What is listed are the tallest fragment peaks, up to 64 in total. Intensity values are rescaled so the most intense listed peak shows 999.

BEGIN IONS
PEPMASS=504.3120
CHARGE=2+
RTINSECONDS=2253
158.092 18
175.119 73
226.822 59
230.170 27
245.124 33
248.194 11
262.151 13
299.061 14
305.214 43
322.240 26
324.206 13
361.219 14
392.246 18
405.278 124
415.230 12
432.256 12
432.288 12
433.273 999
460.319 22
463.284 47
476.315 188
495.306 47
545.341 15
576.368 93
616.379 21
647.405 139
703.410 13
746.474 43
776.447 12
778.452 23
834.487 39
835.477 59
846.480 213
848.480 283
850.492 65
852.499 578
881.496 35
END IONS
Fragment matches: 175.119 y1; 262.151 y2; 361.219 y3; 432.256 y4; 545.341 y5; 616.379 y6; 392.246 b1; 463.284 b2; 576.368 b3; 647.405 b4; 746.474 b5; 158.092 y1-NH3; 245.124 y2-NH3; 415.230 y4-NH3; 495.306 p-H2O 2+; 305.214 tag ion
Leading candidate: (tmtpro)-SAIAVSR
Confidence: high
Lower-ranked matches: none in contention
Formula: C37[13C]7H79N11[15N]2O13
Calculated mass: 1006.6096 Da
Precursor mass error: -0.1 ppm
Matched intensity: 19%
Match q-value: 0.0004
Precursor neutral mass: 1006.609 Da
Order taken from the database: none

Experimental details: Proteolytic enzyme: trypsin. These spectra were measured on Orbitrap Fusion Lumos.